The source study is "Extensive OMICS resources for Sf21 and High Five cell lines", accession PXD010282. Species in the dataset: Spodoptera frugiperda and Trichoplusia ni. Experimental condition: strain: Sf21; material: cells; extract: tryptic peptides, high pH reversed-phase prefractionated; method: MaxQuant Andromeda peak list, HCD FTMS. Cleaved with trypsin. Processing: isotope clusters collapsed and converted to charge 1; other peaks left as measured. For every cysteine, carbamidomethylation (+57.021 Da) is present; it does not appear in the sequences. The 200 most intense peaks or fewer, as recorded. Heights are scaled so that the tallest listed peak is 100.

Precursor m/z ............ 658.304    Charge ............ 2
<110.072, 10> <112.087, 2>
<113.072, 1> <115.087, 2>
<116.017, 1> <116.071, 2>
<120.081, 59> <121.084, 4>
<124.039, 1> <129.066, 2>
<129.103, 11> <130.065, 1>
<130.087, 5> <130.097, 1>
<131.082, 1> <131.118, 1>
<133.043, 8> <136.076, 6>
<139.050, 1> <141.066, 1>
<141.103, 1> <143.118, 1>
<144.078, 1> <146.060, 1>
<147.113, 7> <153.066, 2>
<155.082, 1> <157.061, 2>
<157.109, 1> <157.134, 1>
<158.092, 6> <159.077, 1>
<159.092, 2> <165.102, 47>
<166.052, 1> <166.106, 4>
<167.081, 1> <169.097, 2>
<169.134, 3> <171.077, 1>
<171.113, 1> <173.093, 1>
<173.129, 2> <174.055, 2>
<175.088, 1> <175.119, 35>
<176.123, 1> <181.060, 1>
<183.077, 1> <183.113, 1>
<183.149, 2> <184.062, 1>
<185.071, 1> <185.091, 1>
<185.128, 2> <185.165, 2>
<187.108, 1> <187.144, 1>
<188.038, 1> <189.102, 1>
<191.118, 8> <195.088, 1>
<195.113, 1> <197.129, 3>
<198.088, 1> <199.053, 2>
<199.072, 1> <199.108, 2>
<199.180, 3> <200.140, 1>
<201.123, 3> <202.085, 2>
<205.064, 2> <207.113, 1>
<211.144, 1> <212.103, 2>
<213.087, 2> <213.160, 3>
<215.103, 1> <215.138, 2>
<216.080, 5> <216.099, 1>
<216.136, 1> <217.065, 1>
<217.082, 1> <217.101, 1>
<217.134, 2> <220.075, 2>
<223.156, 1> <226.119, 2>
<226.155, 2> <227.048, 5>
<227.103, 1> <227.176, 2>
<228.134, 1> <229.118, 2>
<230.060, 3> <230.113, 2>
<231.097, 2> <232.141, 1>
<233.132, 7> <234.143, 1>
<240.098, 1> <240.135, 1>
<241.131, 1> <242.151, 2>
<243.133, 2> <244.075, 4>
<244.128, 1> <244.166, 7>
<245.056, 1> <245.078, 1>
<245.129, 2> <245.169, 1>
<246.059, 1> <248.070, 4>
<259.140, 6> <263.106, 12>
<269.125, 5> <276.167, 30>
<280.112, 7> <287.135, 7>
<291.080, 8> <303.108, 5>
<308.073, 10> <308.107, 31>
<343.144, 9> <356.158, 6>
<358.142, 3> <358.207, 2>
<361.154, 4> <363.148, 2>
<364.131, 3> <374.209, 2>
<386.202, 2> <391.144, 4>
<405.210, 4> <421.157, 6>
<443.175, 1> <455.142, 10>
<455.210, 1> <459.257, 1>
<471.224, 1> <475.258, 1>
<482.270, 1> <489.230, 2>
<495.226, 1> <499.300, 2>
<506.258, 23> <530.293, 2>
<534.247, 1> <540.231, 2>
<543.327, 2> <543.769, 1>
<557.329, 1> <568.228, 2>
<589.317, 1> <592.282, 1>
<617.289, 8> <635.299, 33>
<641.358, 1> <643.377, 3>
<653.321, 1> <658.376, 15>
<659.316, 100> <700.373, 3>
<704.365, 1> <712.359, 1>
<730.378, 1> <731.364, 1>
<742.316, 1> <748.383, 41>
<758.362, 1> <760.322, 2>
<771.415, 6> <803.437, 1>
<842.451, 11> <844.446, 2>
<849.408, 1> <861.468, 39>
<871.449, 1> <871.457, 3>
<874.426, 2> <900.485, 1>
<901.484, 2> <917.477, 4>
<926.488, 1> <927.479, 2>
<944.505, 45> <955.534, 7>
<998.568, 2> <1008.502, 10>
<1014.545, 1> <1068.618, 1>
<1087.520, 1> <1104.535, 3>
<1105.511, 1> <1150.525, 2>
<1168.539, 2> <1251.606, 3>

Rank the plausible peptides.
FCM[+15.9949]LLETETR, probability 0.99

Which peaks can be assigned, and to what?
112.087 imm. R-NH3
120.081 imm. F
121.084 imm. F isotope
133.043 imm. C(cam)
157.109 y1-H2O
158.092 y1-NH3
175.119 y1
176.123 y1 isotope
199.180 int(LL-CO)
213.087 int(ET-H2O)
215.138 int(LE-CO)
227.176 int(LL)
231.097 int(ET)
243.133 int(LE)
259.140 y2-NH3
276.167 y2
280.112 a2
308.073 int(CM[+15.9949])
308.107 b2
374.209 int(M[+15.9949]LL)
391.144 b3-CH4SO
405.210 y3
421.157 int(CM[+15.9949]L)
455.142 b3
489.230 y4-NH3
506.258 y4
540.231 a4
568.228 b4
617.289 y5-H2O
635.299 y5
730.378 y6-H2O
731.364 y6-NH3
748.383 y6
844.446 y7-NH3
861.468 y7
944.505 y8-CH4SO
1008.502 y8
1104.535 y9-CH4SO
1150.525 y9-H2O
1168.539 y9

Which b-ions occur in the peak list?
b2, b3 and b4.

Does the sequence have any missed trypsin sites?
Count: 0.

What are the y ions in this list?
y1, y2, y3, y4, y5, y6, y7, y8 and y9.

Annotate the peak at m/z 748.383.
m/z 748.383 is labelled y6, which refers to the last 6 residues (LETETR), charge 1+.